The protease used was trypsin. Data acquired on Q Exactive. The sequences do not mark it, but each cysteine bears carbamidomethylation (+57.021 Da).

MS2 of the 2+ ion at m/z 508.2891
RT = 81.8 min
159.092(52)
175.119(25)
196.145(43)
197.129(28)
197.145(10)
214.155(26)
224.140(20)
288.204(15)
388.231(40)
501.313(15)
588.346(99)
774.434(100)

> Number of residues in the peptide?
It contains 8 residues.

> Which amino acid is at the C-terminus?
Arginine [R].

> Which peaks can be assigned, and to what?
175.12 is y1; 388.23 is y3; 501.31 is y4; 588.35 is y5; 774.43 is y6; 224.14 is b2-H2O; 214.16 is a2; 159.09 is immonium W

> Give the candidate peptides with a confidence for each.
QLWSLVNR
P(correct): 0.99
Also possible: none in contention

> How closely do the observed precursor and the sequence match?
Calculation gives m/z 508.2878, hence an error of +2.5 ppm.

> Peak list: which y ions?
y1, y3, y4, y5 and y6.